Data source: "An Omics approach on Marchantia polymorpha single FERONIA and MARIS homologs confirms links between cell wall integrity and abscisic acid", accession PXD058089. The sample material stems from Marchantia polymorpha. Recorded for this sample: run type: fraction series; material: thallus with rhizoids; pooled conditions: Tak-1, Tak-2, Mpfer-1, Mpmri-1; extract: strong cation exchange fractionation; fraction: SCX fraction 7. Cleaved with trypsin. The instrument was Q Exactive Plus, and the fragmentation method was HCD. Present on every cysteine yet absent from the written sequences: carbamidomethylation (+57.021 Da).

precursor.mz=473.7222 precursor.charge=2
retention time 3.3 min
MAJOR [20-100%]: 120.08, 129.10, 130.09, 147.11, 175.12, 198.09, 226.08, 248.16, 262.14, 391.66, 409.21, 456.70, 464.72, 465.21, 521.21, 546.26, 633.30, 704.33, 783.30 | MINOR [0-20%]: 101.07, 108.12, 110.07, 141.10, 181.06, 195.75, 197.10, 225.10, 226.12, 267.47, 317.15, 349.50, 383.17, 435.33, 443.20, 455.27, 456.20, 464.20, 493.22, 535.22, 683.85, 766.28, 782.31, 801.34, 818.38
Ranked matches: {"QNASHFDK": 0.99}
PTMs: none; Formula: C40H59N13O14; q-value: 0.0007; Neutral mass: 945.430 Da; Order taken from the database: none
Marked peaks: a1 = 101.07, immonium H = 110.07, immonium F = 120.08, y1-H2O = 129.10, y1-NH3 = 130.09, y1 = 147.11, b2-H2O = 225.10, b2-NH3 = 226.08, y2 = 262.14, y5^2 = 317.15, b4-H2O = 383.17, b7-H2O^2 = 391.66, y3 = 409.21, precursor-H2O^2 = 464.72, precursor-NH3^2 = 465.21, b5-NH3 = 521.21, y4 = 546.26, y5 = 633.30, y6 = 704.33, b7-H2O = 782.31, b7-NH3 = 783.30, y7 = 818.38